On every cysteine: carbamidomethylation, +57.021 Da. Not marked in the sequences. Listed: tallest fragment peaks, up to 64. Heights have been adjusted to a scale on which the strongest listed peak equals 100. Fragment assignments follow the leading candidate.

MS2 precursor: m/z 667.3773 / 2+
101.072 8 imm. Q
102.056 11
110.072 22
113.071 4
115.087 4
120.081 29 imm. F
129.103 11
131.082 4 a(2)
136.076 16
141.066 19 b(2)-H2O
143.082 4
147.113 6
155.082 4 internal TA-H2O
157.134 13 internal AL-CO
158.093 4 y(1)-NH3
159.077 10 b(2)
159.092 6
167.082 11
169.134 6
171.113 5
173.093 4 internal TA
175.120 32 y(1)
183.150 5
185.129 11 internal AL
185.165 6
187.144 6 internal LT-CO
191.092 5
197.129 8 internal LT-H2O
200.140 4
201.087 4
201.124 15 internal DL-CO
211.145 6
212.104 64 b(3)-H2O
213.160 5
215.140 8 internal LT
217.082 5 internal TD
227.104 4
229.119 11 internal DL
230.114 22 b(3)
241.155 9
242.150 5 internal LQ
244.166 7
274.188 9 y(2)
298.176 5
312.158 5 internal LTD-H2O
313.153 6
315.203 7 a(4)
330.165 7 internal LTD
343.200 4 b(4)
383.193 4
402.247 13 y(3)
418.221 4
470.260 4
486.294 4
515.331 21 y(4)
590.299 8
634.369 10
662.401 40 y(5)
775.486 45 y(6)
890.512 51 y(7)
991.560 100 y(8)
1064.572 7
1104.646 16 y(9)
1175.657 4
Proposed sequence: GTALTDLFLQVR
Certainty: 99%
PTMs: none
Chemical formula: C60H100N16O18
Mass error: -0.1 ppm
Share of listed intensity explained: 74%
Bonds covered: 10 of 11
Source protein: Formate dehydrogenase H (fdhF, A0ABY3Z8J0)
Position in protein: 279-290
Taxon: Streptomyces rimosus
Measured neutral mass: 1332.740 Da
Order not fixed by the main ion series: G1-T2

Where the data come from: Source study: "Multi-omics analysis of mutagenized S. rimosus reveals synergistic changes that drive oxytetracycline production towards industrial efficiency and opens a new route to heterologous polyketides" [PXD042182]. Sample species: Streptomyces rimosus subsp. rimosus. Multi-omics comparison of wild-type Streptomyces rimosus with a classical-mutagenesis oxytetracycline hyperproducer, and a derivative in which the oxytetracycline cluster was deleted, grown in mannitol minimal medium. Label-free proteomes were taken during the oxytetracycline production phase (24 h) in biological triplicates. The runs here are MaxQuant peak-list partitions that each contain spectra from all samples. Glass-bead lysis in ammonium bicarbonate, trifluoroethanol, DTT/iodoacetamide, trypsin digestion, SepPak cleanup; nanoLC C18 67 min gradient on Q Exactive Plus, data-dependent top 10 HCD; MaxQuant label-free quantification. Experimental condition: material: cells. The protease here was trypsin. These are deconvoluted peaks, so an ion of higher charge, the precursor included, can appear at its 1+ m/z.